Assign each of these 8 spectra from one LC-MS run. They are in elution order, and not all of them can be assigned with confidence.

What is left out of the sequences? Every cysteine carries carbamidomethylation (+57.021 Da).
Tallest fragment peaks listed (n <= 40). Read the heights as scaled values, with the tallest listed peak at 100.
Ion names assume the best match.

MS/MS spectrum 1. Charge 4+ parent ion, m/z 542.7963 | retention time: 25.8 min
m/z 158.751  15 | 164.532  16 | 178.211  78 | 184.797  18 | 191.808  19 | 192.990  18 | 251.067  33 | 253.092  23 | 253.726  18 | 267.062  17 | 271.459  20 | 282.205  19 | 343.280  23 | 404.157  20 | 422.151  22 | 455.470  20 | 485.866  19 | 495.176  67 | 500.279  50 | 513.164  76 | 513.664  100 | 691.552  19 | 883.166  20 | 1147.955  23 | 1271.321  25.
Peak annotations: -
Best hit: unidentified

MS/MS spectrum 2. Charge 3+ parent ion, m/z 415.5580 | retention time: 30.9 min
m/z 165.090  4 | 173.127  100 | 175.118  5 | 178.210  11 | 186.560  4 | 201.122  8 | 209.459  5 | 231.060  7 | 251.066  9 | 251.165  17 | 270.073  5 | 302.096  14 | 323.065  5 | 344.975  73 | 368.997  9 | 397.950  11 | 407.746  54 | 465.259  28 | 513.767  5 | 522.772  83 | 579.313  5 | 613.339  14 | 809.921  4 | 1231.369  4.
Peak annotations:
173.127 → a2
175.118 → y1
201.122 → b2
231.060 → DD internal
251.165 → y4++
302.096 → DDA internal
407.746 → y7++
465.259 → y8++
513.767 → y9-H2O++
522.772 → y9++
579.313 → y10++
613.339 → y5-NH3
Best hit: SIDDALELRGR
Assignment confidence: 98%
Close rivals: n/a

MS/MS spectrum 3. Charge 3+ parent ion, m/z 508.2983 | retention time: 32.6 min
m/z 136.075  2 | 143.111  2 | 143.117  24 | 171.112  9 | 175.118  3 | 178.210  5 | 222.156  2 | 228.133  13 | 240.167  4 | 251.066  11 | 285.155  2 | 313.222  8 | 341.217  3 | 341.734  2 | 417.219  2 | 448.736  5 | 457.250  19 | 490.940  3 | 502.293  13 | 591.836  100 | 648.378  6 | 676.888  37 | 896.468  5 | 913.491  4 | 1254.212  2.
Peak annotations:
143.117 → a2
171.112 → b2
175.118 → y1
228.133 → b3
313.222 → a4
341.217 → b4
417.219 → y4
448.736 → y9-NH3++
457.250 → y9++
502.293 → parent-H2O+++
591.836 → y12++
648.378 → y13++
676.888 → y14++
896.468 → y9-NH3
913.491 → y9
Best hit: GLGIGIVPAATRGGQR
Assignment confidence: 90%
Close rivals: n/a

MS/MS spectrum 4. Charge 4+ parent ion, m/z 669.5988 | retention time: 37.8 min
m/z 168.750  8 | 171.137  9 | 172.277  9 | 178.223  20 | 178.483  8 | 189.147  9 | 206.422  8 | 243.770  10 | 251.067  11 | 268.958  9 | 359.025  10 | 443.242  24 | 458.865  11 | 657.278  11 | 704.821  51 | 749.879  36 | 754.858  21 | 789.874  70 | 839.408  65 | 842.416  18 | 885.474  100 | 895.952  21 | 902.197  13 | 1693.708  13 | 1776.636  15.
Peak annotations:
443.242 → y9++
704.821 → b13++
789.874 → b15++
839.408 → b16++
885.474 → y9
895.952 → b17++
Best hit: RYRATGTDAEESAVAVLPAAETAVAR
Assignment confidence: 60%
Close rivals: n/a

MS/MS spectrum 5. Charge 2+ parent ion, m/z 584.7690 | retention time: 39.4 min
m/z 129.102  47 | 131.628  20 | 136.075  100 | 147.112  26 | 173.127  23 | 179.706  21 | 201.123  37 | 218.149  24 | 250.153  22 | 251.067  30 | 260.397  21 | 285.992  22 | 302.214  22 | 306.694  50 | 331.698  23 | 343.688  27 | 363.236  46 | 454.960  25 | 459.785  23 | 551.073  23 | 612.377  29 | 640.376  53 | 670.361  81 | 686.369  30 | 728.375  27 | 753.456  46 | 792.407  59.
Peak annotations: -
Best hit: unknown

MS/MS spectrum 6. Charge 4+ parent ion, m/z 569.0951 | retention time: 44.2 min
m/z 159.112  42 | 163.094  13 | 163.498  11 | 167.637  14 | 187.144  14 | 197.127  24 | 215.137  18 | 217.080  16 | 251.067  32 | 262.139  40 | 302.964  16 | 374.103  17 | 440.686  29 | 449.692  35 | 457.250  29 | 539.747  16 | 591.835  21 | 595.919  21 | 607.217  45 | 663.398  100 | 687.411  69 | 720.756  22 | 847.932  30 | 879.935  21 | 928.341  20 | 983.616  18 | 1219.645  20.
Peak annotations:
187.144 → a2
197.127 → b2-H2O
215.137 → b2
457.250 → y9++
591.835 → y12++
663.398 → y20+++
720.756 → y22+++
Best hit: LTAPVIRGLGIGIVPAATRGGQR
Assignment confidence: 60%
Close rivals: n/a

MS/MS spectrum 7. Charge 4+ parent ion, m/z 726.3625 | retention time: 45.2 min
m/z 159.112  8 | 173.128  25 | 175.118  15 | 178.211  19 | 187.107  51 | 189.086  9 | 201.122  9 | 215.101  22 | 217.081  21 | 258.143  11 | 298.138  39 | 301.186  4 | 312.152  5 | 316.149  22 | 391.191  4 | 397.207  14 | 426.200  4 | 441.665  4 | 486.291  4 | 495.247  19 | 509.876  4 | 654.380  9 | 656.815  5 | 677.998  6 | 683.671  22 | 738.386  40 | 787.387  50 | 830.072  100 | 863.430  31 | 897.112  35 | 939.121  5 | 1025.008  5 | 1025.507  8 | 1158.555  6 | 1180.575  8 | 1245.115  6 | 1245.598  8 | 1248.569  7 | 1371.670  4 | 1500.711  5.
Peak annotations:
173.128 → VT-CO internal
175.118 → y1
187.107 → a2
189.086 → TD-CO internal
201.122 → VT internal
215.101 → b2
217.081 → TD internal
258.143 → TVG internal
298.138 → b3-H2O
312.152 → PVD internal
316.149 → b3
391.191 → y3
397.207 → b4-H2O
495.247 → y8++
683.671 → y18+++
738.386 → y6
787.387 → y21+++
830.072 → y23+++
1025.008 → y18++
1025.507 → y18++ isotope
1180.575 → y21++
1248.569 → y11
1500.711 → y14-NH3
Best hit: DVTVGAPVDMRPFAVVSGDHNPIHTDR
Assignment confidence: 90%
Close rivals: n/a

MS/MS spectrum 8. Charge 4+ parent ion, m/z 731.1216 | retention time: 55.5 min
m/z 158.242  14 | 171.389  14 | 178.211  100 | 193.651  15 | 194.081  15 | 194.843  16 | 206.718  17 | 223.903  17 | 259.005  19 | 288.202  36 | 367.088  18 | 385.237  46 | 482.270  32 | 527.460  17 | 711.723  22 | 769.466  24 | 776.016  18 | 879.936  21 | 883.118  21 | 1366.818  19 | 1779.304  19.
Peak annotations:
288.202 → y2
385.237 → y6++
482.270 → LDPR internal
769.466 → y6
879.936 → y15++
Best hit: IYYERIEPVAESFPDDLDPRIDLR
Assignment confidence: 60%
Close rivals: n/a

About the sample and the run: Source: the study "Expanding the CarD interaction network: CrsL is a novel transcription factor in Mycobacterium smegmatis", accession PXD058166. The sample was sourced from Mycolicibacterium smegmatis. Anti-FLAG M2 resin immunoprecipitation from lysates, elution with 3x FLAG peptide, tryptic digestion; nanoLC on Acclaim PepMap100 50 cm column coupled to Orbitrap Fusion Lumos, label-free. Conditions of this sample: material: cells; genotype: wild type (untagged); time: exponential phase (6 h); medium: Middlebrook 7H9 with 0.2% glycerol and 0.05% Tween 80; extract: anti-FLAG immunoprecipitation eluate. The peptides come from proteins digested with trypsin. MS/MS on Orbitrap Fusion Lumos, fragmentation by HCD.